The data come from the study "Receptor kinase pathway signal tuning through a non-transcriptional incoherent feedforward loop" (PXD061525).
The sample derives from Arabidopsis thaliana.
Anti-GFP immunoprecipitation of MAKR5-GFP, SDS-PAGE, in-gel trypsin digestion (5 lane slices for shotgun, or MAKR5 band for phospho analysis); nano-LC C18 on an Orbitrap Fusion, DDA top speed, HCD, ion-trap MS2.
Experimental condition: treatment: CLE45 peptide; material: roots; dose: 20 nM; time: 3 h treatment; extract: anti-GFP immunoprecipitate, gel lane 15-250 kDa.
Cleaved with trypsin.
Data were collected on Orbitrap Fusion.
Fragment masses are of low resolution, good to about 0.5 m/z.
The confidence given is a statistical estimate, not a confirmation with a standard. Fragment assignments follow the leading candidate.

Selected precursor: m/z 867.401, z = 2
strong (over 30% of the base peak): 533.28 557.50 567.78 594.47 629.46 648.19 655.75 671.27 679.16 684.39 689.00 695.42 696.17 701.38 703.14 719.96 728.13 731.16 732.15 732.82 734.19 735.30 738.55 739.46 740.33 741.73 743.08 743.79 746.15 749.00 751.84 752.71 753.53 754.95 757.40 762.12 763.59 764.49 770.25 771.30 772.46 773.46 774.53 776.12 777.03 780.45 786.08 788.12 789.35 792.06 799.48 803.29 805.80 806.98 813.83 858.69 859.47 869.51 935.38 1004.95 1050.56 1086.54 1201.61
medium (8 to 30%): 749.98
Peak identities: 533.28 = y5; 648.19 = y6; 684.39 = b6; 799.48 = b7; 858.69 = p-18(2+); 935.38 = y9; 1050.56 = y10; 1086.54 = b10; 1201.61 = b11
Call: RIVAEDDGDDDASISR (99%)
PTMs: none
Formula: C68H112N22O31
Explained intensity: 14%
Cleavages seen: 4 of 15
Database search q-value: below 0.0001
Species: Arabidopsis thaliana
Precursor neutral mass: 1732.787 Da
Stretches of unproven order: R1-D6, G8-D10, A12-R16